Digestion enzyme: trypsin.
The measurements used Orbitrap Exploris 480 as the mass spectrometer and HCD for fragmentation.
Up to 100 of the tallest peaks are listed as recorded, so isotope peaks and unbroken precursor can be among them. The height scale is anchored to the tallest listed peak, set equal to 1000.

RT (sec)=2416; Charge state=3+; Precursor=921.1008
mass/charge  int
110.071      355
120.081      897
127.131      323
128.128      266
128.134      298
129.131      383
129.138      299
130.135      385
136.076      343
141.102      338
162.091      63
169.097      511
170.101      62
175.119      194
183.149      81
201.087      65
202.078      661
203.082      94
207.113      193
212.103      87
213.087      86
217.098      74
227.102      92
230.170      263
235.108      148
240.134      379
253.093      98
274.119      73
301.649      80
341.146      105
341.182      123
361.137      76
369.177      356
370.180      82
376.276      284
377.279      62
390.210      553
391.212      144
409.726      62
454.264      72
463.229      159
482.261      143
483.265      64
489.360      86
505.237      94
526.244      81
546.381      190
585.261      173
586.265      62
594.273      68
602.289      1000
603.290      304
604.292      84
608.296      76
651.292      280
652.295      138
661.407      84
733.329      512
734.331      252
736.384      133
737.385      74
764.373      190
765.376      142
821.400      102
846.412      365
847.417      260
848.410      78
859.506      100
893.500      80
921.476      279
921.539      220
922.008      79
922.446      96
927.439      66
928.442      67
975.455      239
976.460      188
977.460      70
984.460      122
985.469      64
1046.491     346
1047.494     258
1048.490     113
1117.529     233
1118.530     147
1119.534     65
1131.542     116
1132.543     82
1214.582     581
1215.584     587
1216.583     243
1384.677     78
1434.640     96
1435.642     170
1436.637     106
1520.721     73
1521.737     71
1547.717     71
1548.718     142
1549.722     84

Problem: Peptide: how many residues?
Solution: It contains 25 residues.

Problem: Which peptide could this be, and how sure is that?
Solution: {"FSGTDLYPLHDMGIPAAELMPDSQR": "99%"}

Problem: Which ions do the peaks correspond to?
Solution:
175.119  y1 +R
390.210  y3 +SQ
505.237  y4 +D
602.289  y5 +P
301.649  y5++
733.329  y6 +M
846.412  y7 +L
975.455  y8 +E
1046.491  y9 +A
1117.529  y10 +A
1214.582  y11 +P
1384.677  y13 +GI
235.108  b2 +FS
1131.542  b10
1434.640  b13 +DMG
1547.717  b14 +I
585.261  y5-NH3
217.098  b2-H2O
274.119  b3-H2O
207.113  a2
141.102  internal PA-CO
169.097  internal PA
201.087  internal AE
213.087  internal PD
240.134  internal PAA
253.093  internal HD
361.137  internal SGTD
369.177  internal PAAE
463.229  internal PLHD
482.261  internal PAAEL
594.273  internal PLHDM
651.292  internal PLHDMG
110.071  immonium H
120.081  immonium F
136.076  immonium Y
127.131  reporter
128.128  reporter
128.134  reporter
129.131  reporter
129.138  reporter
130.135  reporter
170.101  internal PA M+1
370.180  internal PAAE M+1
391.212  y3 M+1
483.265  internal PAAEL M+1
586.265  y5-NH3 M+1
603.290  y5 M+1
604.292  y5 M+2
652.295  internal PLHDMG M+1
734.331  y6 M+1
847.417  y7 M+1
976.460  y8 M+1
977.460  y8 M+2
1047.494  y9 M+1
1048.490  y9 M+2
1118.530  y10 M+1
1119.534  y10 M+2
1132.543  b10 M+1
1215.584  y11 M+1
1216.583  y11 M+2

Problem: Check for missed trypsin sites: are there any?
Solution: No, none.